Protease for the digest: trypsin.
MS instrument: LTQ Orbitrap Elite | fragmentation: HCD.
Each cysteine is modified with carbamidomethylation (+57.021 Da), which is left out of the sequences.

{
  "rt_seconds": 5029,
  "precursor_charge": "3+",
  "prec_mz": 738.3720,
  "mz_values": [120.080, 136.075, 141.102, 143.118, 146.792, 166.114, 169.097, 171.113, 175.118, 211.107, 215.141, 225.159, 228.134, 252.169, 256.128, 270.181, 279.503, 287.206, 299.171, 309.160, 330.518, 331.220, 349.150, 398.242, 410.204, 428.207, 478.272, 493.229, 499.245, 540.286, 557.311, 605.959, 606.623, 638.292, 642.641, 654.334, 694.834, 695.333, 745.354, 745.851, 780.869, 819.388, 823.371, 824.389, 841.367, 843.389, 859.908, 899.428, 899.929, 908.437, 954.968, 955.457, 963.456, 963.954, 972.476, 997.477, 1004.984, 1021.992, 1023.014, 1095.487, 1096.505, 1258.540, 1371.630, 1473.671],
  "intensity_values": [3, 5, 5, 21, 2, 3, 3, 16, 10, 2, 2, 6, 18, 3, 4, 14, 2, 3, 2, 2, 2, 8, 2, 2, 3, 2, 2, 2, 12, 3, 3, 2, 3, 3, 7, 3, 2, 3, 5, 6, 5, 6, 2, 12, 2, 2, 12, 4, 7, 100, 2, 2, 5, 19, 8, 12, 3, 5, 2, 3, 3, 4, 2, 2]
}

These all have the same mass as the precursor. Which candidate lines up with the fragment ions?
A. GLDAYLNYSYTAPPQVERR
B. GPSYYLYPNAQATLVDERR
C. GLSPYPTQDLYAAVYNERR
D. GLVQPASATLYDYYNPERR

(D)
How many b and y ions does each candidate match? 6 for A, 3 for B, 5 for C and 18 for D.

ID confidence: 99%
Interpreted peaks: 908.437: y15^2; 143.118: a2; 963.954: y16-17^2; 228.134: internal-VQ; 171.113: b2; 270.181: b3; 499.245: y7^2; 997.477: y7; 859.908: y14^2; 824.389: y13^2; 175.118: y1; 331.220: y2; 972.476: y16^2; 899.929: y15-17^2; 745.851: y11^2 M+1; 136.075: imm. Y; 780.869: y12^2; 1021.992: y17^2; 963.456: y16-18^2; 745.354: y11^2; 141.102: internal-PA-28; 899.428: y15-18^2; 1258.540: y9-17; 256.128: internal-PAS; 169.097: internal-PA; 557.311: y4; 540.286: y4-17; 1095.487: y8-17; 654.334: y5-17; 252.169: b3-18; 638.292: y9^2; 166.114: y2^2; 695.333: y10^2 M+1; 694.834: y10^2; 478.272: b5-17; 398.242: b4; 1371.630: y10-17; 493.229: internal-TLYD